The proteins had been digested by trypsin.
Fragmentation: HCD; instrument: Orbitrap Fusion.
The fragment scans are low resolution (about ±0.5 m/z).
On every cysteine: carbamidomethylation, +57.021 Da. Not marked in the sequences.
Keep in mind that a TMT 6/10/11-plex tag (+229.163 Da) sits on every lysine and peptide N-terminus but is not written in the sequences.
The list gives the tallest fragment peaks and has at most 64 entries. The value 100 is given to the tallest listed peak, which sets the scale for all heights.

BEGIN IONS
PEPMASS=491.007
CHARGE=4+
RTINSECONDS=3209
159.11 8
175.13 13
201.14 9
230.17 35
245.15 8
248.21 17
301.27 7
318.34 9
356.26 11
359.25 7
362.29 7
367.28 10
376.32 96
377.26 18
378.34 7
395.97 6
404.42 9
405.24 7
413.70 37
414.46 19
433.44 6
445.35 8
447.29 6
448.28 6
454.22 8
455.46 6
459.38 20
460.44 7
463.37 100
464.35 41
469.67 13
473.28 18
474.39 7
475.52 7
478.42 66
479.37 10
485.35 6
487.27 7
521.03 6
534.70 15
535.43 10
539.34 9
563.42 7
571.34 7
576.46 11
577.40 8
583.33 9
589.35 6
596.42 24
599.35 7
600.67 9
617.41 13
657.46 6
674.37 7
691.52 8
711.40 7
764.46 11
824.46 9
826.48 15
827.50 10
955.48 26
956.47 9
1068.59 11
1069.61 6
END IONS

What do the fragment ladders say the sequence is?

Precursor m/z 491.007 at 4+ works out to 1959.999 Da neutral mass.

The y series goes from the C-terminus, and its starting value is water plus a proton (19.018):
y1 376.32: +357.30 = K(+229.16)
y2 463.37: +87.05 = S
y3 576.46: +113.09 = L/I
y4 691.52: +115.06 = D
Last y -> MH+ (whole peptide): 1269.49 = residues left unassigned

b ladder from the N-terminus, baseline proton = 1.007:
b1 367.28: +366.27 = H with the terminal +229.16
b2 454.22: +86.94 = S
b3 583.33: +129.11 = E
b4 711.40: +128.07 = Q
b5 826.48: +115.08 = D
b6 955.48: +129.00 = E
b7 1068.59: +113.11 = L/I

From b 1068.59, y 691.52 and the neutral mass: 201.90 = possibly A + M, or D + S, or T + T

Reading, N- to C-terminus: HSEQDEL[gap 201.90]DLSK (unresolved stretches are given as masses). Leu and Ile weigh the same, so both are written L.

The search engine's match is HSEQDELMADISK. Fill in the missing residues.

Gap 201.90 -> MA (202.078)
Total: 1959.998 Da calculated, 1959.999 Da from the precursor.

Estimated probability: 99%
Assigned peaks:
356.26 b4^2+
359.25 y1-NH3
367.28 b1
376.32 y1
377.26 y1 iso1
413.70 b5^2+
445.35 y2-H2O
447.29 y6^2+
454.22 b2
463.37 y2
464.35 y2 iso1
478.42 b6^2+
534.70 b7^2+
576.46 y3
583.33 b3
600.67 b8^2+
674.37 y4-NH3
691.52 y4
711.40 b4
826.48 b5
955.48 b6
956.47 b6 iso1
1068.59 b7
1069.61 b7 iso1